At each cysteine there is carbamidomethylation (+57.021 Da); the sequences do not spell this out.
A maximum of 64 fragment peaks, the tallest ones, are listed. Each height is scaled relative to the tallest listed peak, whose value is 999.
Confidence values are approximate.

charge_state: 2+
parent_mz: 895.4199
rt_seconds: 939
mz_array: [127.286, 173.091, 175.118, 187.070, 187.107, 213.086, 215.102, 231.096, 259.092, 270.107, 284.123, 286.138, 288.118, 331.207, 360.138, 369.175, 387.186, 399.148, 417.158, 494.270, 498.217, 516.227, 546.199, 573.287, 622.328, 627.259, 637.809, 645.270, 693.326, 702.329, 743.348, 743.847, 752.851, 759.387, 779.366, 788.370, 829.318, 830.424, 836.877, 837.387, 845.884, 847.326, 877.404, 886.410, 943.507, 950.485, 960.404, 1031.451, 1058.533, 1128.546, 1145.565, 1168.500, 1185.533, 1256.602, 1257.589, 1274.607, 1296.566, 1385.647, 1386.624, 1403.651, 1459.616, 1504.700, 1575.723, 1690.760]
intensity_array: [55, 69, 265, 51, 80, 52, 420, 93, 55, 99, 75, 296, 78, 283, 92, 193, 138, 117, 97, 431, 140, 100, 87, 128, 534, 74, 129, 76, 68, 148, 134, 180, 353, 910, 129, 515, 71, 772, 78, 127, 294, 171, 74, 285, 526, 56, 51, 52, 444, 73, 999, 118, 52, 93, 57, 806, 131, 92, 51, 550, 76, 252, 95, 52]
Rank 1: VDATEESDLAHQYGVR
Est. probability: 99%
Calculated monoisotopic mass: 1788.8279 Da | Precursor mass error: -1.5 ppm | Bond coverage: 14 of 15 | Neutral mass: 1788.825 Da
Matched peaks: {"y1+": 175.118, "y3+": 331.207, "y4+": 494.270, "y5+": 622.328, "y6+": 759.387, "y7+": 830.424, "y8+": 943.507, "y9+": 1058.533, "y10+": 1145.565, "y10++": 573.287, "y11+": 1274.607, "y11++": 637.809, "y12+": 1403.651, "y12++": 702.329, "y13+": 1504.700, "y13++": 752.851, "y14+": 1575.723, "y14++": 788.370, "y15+": 1690.760, "y15++": 845.884, "b2+": 215.102, "b3+": 286.138, "b4+": 387.186, "b5+": 516.227, "b6+": 645.270, "b8+": 847.326, "b9+": 960.404, "b10+": 1031.451, "b11+": 1168.500, "b12+": 1296.566, "b13+": 1459.616, "y10-NH3+": 1128.546, "y11-H2O+": 1256.602, "y11-NH3+": 1257.589, "y12-H2O+": 1385.647, "y12-NH3+": 1386.624, "y12-H2O++": 693.326, "y13-H2O++": 743.847, "y14-H2O++": 779.366, "y15-H2O++": 836.877, "b4-H2O+": 369.175, "b5-H2O+": 498.217, "b6-H2O+": 627.259, "b8-H2O+": 829.318, "a2+": 187.107, "parent-H2O++": 886.410, "int(AT)": 173.091, "int(DA)": 187.070, "int(TE-H2O)": 213.086, "int(TE)": 231.096, "int(EE)": 259.092, "int(DAT-H2O)": 270.107, "int(DAT)": 288.118, "int(TEE)": 360.138, "int(DATE)": 417.158}

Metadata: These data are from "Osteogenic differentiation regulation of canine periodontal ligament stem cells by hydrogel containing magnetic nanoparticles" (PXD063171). The biological source of the sample is Canis lupus lupus. Sample conditions: material: periodontal ligament stem cells. For digestion, trypsin was used. Tandem mass spectra were obtained on Q Exactive.